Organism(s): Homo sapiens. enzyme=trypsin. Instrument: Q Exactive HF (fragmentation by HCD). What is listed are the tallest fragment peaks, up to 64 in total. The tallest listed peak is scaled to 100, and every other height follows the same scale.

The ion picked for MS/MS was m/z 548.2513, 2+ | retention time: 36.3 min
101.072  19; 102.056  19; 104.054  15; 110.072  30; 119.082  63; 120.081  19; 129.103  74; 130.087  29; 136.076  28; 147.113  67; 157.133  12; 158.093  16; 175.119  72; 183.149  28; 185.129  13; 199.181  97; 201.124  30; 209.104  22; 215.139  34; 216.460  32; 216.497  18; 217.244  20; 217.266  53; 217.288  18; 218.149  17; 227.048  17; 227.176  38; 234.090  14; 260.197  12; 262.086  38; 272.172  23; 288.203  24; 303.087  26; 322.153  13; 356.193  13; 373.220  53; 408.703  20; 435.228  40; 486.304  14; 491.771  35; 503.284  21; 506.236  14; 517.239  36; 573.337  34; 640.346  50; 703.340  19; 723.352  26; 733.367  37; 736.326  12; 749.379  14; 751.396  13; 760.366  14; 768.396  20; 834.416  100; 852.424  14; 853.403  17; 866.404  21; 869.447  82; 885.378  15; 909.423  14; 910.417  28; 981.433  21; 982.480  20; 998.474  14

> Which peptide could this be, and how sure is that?
TC[Carbamidomethyl]TC[Carbamidomethyl]SIPTR
ID confidence: 0.99

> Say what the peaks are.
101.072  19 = ?; 102.056  19 = ?; 104.054  15 = ?; 110.072  30 = ?; 119.082  63 = ?; 120.081  19 = ?; 129.103  74 = ?; 130.087  29 = ?; 136.076  28 = ?; 147.113  67 = ?; 157.133  12 = ?; 158.093  16 = y1-NH3; 175.119  72 = y1; 183.149  28 = ?; 185.129  13 = ?; 199.181  97 = ?; 201.124  30 = ?; 209.104  22 = ?; 215.139  34 = ?; 216.460  32 = ?; 216.497  18 = ?; 217.244  20 = ?; 217.266  53 = ?; 217.288  18 = ?; 218.149  17 = ?; 227.048  17 = ?; 227.176  38 = ?; 234.090  14 = a2; 260.197  12 = ?; 262.086  38 = b2; 272.172  23 = ?; 288.203  24 = ?; 303.087  26 = ?; 322.153  13 = ?; 356.193  13 = y3-NH3; 373.220  53 = y3; 408.703  20 = y7-H2O(2+); 435.228  40 = ?; 486.304  14 = y4; 491.771  35 = ?; 503.284  21 = ?; 506.236  14 = ?; 517.239  36 = ?; 573.337  34 = y5; 640.346  50 = ?; 703.340  19 = ?; 723.352  26 = ?; 733.367  37 = y6; 736.326  12 = ?; 749.379  14 = ?; 751.396  13 = ?; 760.366  14 = ?; 768.396  20 = ?; 834.416  100 = y7; 852.424  14 = ?; 853.403  17 = ?; 866.404  21 = ?; 869.447  82 = ?; 885.378  15 = ?; 909.423  14 = ?; 910.417  28 = ?; 981.433  21 = ?; 982.480  20 = ?; 998.474  14 = ?
Further peaks fit a co-eluting peptide: LLTQHENIK (2+, m/z 548.31): 147.113 [y1], 227.176 [b2], 260.197 [y2], 503.284 [y4], 640.346 [y5], 768.396 [y6], 869.447 [y7]